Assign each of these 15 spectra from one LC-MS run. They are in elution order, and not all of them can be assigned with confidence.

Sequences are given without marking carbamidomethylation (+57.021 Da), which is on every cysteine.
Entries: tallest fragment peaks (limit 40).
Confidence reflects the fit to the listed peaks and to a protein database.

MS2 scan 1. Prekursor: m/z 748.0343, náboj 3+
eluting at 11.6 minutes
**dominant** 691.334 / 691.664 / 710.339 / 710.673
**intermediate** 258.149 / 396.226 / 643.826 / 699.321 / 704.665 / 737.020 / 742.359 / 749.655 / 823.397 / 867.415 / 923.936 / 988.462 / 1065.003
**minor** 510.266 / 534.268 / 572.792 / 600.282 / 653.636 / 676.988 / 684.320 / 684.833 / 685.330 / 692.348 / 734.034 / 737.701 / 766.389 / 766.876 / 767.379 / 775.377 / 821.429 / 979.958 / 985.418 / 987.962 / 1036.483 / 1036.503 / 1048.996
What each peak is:
396.226 b4
510.266 b5
572.792 y10++
643.826 y12++
684.833 b14++
685.330 b14++ 13C
691.334 y20+++
691.664 y20+++ 13C
710.339 y21+++
710.673 y21+++ 13C
742.359 precursor-NH3+++
823.397 y16++
923.936 y18++
987.962 y19++
988.462 y19++ 13C
1036.483 y20++
1065.003 y21++
Ranked matches:
- IGPQNSNSGTAANRPSTNANE(me)K	very low
- IGPQNSNSGTAANR(me)PSTNANEK	very low
Same sequence; the site is what is uncertain.

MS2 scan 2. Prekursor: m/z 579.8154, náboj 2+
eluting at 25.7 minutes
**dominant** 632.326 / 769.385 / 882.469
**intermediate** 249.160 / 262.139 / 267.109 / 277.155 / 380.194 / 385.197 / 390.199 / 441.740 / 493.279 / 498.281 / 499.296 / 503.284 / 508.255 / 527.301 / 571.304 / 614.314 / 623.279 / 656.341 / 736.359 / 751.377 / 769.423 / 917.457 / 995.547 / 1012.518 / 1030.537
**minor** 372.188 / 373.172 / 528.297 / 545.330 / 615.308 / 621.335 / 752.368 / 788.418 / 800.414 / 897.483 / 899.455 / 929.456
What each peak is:
249.160 a2
262.139 y2
267.109 int(HE)
277.155 b2
372.188 y3-H2O
373.172 y3-NH3
380.194 int(IHE)
385.197 y6++
390.199 y3
441.740 y7++
493.279 int(LIHE)
498.281 y8++
503.284 y4
508.255 int(HEIQ)
527.301 b4
571.304 precursor-NH3++
614.314 y5-H2O
632.326 y5
656.341 b5
751.377 y6-H2O
769.385 y6
769.423 b6
882.469 y7
897.483 b7
995.547 y8
1012.518 b8
Ranked matches:
- YLIHEIQDK	high
Elemental formula: C53H83N13O16 | Calculated mass: 1157.6081 Da | Error: +7.0 ppm | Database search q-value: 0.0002 | Protein: Uncharacterized protein (EDS130_LOCUS26251, A0A815JC18) | Residues: 154-162 | Residues whose order the peaks leave open: none

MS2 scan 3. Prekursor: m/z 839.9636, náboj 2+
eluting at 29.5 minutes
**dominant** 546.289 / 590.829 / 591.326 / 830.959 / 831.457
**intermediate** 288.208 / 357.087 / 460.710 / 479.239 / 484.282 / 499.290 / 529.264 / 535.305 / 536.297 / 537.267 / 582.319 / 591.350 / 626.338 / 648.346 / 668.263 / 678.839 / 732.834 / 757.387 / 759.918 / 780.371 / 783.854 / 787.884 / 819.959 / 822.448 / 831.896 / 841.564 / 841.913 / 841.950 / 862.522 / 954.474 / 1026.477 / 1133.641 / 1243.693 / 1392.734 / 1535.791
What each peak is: none made
Ranked matches: unassigned

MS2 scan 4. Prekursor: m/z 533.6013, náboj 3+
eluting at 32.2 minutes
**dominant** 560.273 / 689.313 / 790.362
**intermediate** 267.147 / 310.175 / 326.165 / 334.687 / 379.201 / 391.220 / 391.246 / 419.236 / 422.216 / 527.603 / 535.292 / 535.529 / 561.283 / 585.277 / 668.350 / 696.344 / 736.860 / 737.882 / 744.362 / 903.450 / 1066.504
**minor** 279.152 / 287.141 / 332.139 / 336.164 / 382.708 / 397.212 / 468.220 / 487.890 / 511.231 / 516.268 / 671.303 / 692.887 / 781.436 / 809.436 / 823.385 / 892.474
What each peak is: none made
Ranked matches: no reliable match

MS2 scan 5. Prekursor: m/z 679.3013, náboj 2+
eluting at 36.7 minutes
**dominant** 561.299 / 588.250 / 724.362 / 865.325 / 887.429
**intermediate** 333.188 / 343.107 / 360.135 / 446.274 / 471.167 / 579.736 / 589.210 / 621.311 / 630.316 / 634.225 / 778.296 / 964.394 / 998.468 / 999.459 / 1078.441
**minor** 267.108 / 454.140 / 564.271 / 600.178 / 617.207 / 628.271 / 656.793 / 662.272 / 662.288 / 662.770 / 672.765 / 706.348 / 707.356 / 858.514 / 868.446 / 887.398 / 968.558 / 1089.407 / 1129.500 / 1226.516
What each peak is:
333.188 y3
343.107 b3-NH3
360.135 b3
446.274 y4
454.140 b4-NH3
471.167 b4
561.299 y5
617.207 b5-NH3
634.225 b5
706.348 y6-H2O
724.362 y6
887.429 y7
998.468 y8
1129.500 y9
1226.516 y10-NH3
Ranked matches:
- NNMQ(-nh3)YYDISAR	medium

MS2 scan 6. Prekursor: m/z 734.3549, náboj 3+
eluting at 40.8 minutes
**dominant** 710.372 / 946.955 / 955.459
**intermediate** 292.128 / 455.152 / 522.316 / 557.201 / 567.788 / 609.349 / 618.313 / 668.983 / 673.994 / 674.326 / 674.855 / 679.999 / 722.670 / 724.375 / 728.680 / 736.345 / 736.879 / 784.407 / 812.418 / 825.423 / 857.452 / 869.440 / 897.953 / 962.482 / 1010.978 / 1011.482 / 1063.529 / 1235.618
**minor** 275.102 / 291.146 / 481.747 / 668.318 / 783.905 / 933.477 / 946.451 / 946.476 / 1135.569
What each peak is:
275.102 b2-NH3
292.128 b2
481.747 y8++
522.316 y4
567.788 y10++
609.349 y5
618.313 y11++
674.855 y12++
679.999 y19+++
710.372 y13++
724.375 y6
728.680 precursor-NH3+++
783.905 y14++
784.407 y14++ 13C
812.418 y15++
825.423 y7
869.440 y16++
897.953 y17++
946.451 y18-H2O++
946.955 y18-NH3++
955.459 y18++
962.482 y8
1010.978 y19-NH3++
1011.482 y19-NH3++ 13C
1063.529 y9
1235.618 y11
Ranked matches:
- YQN(deam)GNGFALTATHTDSPHLR	high
Elemental formula: C95H141N29O32 | Calculated mass: 2200.0297 Da | Error: +6.0 ppm | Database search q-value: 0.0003 | Residues whose order the peaks leave open: P17-R20

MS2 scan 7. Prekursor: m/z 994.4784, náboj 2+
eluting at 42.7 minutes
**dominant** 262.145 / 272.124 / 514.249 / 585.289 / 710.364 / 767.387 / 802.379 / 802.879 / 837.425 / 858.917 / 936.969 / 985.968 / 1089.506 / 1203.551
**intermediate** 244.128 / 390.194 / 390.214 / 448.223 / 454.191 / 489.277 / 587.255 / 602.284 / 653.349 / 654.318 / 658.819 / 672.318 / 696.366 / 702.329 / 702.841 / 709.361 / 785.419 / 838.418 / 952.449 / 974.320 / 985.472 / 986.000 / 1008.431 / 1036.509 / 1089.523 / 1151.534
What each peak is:
244.128 a3
272.124 b3
390.214 y3
448.223 int(QGYV)
489.277 y4
514.249 b5
585.289 b6
602.284 y10++
654.318 b7-H2O
658.819 y11++
672.318 b7
702.329 y12++
709.361 y6
767.387 b8-H2O
785.419 b8
802.379 y14++
802.879 y14++ 13C
837.425 y7
858.917 y15++
936.969 y17++
952.449 y8
985.472 precursor-H2O++
985.968 precursor-NH3++
1036.509 b10
1089.506 y9
1151.534 b11
1203.551 y10
Ranked matches:
- DGVIEASINHDQGYVQSR	medium

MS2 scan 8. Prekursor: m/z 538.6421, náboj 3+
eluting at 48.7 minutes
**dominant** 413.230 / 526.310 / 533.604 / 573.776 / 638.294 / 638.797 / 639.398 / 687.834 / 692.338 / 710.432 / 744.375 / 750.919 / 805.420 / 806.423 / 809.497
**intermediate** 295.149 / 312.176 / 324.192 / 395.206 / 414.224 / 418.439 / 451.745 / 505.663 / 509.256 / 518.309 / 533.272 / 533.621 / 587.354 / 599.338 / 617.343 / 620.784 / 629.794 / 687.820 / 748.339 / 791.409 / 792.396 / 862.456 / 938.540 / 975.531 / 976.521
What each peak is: none made
Ranked matches: no reliable match

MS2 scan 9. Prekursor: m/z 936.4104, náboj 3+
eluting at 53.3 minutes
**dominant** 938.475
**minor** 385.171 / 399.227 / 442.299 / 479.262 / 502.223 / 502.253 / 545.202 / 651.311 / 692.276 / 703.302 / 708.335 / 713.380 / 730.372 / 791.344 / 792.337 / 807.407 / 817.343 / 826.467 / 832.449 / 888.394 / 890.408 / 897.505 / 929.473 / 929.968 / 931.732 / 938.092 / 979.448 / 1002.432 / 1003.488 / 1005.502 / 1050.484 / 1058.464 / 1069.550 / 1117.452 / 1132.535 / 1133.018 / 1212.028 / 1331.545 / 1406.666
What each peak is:
385.171 b4
545.202 b5
692.276 b6
703.302 y5
791.344 b7
817.343 y6
888.394 y7
890.408 b8
1002.432 y8
1003.488 b9
1058.464 y18++
1117.452 y9
1132.535 b10
1212.028 y20++
1331.545 y11
Ranked matches:
- PTGECFVVLESQEDVDNANMCHQK	high
Elemental formula: C115H179N33O43S3 | Calculated mass: 2806.1997 Da | Error: +3.5 ppm | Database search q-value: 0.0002 | Residues whose order the peaks leave open: P1-E4, S11-E13, D14-V15, M20-K24

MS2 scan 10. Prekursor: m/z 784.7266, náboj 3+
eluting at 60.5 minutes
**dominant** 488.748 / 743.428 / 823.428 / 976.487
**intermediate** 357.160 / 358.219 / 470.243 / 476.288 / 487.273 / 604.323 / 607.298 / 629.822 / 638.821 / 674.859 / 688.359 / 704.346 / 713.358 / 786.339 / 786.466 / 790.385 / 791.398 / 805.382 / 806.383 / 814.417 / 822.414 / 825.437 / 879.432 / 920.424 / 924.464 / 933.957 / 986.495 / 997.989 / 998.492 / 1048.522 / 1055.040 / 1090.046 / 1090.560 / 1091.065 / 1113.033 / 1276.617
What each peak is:
488.748 y9++
629.822 b13-H2O++
638.821 b13++
688.359 b14++
805.382 y7-NH3
806.383 y7-NH3 13C
814.417 y16++
822.414 y7
879.432 y8
924.464 y18++
976.487 y9
997.989 y19++
998.492 y19++ 13C
1090.046 y21++
1276.617 b13
Ranked matches:
- TAALFGYSHLTGGVPGGQAEYVR via the M+1 peak	fairly high
Elemental formula: C106H159N29O32 | Calculated mass: 2350.1706 Da | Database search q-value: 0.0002 | Residues whose order the peaks leave open: T1-A2, A3-L4, G6-Y7, S8-G13, G17-R23

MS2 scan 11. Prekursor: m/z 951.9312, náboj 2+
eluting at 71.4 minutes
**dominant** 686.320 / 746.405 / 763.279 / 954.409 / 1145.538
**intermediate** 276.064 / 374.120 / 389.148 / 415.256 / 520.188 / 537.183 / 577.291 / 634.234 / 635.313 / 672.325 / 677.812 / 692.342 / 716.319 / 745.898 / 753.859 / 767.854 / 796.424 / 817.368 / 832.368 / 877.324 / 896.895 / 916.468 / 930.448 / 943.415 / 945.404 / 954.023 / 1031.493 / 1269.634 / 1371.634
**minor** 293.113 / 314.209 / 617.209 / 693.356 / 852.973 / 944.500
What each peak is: none made
Ranked matches: no confident match

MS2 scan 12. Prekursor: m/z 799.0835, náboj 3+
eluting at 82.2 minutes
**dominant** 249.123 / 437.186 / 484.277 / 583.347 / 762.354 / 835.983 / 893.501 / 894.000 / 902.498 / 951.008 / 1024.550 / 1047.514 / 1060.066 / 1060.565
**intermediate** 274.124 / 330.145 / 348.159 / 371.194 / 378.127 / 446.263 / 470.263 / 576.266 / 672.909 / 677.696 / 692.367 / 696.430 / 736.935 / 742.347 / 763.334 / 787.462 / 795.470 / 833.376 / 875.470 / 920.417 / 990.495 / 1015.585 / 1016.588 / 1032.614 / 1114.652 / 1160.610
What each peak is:
249.123 a2
330.145 b3-H2O
348.159 b3
446.263 y4
672.909 y12++
736.935 y13++
742.347 b13-H2O++
787.462 y14++
795.470 y7
835.983 y15++
893.501 y16++
894.000 y16++ 13C
951.008 y17++
1024.550 y18++
1060.066 y19++
1060.565 y19++ 13C
Ranked matches:
- Q(deam)FAFDDPTQTLVHVHVLDIAK	fairly high
Elemental formula: C110H167N27O33 | Calculated mass: 2394.2220 Da | Error: +2.8 ppm | Residues whose order the peaks leave open: Q1-F2, T10-V14, H15-L17, D18-K21

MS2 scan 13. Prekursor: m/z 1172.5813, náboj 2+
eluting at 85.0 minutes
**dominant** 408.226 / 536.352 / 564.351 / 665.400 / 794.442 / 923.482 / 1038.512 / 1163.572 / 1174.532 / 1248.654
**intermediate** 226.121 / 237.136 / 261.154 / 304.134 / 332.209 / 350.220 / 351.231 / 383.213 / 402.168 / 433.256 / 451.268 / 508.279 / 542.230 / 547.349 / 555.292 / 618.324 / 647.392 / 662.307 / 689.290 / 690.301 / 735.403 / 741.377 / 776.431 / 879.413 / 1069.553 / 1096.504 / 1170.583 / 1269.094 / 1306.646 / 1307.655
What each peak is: none made
Ranked matches: unknown

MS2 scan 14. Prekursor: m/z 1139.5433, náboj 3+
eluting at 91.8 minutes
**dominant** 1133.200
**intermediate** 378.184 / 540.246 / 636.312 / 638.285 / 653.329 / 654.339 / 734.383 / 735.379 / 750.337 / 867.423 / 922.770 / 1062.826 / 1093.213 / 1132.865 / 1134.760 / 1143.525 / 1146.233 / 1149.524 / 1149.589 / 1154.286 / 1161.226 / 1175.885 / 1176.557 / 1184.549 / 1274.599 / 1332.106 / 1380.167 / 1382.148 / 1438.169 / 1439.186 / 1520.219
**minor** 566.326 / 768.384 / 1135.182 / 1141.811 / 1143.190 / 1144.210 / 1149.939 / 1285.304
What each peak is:
540.246 b4
636.312 b5-NH3
638.285 y10++
653.329 b5
654.339 b5 13C
734.383 b6-H2O
735.379 b6-NH3
750.337 y6
867.423 b7
1132.865 precursor-H2O+++
1133.200 precursor-NH3+++
1274.599 y21++
1332.106 y22++
1438.169 y24++
1439.186 b24-NH3++
Ranked matches:
- QTFYLVDPTVDIIRDTFDHCDITQMNEK via the M+2 peak	low

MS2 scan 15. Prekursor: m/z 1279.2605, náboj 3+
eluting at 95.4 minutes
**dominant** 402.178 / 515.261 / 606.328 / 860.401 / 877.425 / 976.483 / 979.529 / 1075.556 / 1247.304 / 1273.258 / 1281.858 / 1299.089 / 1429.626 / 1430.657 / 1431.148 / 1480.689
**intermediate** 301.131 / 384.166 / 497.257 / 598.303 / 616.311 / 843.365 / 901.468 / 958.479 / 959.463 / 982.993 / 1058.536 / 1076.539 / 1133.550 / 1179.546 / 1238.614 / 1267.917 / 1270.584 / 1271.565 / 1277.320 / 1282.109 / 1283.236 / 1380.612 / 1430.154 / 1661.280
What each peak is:
301.131 b2
384.166 b3-H2O
402.178 b3
497.257 b4-H2O
515.261 b4
598.303 b5-H2O
606.328 y5
616.311 b5
860.401 b7-NH3
877.425 b7
958.479 b8-H2O
959.463 b8-NH3
976.483 b8
979.529 y8
1058.536 b9-NH3
1075.556 b9
1238.614 b10
1270.584 y20++
1273.258 precursor-NH3+++
1299.089 y21++
1380.612 y22++
1430.154 y23++
1430.657 y23++ 13C
1431.148 y23++ 13C2
Ranked matches:
- WNTITNFVVYGCDWDYCNHPSLIPYLPNTFK via the M+1 peak	medium
- WNTITNFVVYGCDWDYCN(deam)HPSLIPYLPNTFK	very low
Deamidation and a 13C precursor both add about 1 Da.
Protein: Sodefrin repeats C (B3G3Z7) | Residues: 624-654

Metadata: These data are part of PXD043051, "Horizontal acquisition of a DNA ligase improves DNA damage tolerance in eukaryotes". Source species: Adineta vaga. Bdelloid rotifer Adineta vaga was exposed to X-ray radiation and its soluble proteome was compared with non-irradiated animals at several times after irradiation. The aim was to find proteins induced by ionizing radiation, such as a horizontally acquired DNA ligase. Peptides were generated by digestion with trypsin. Tandem mass spectra were obtained on timsTOF Pro.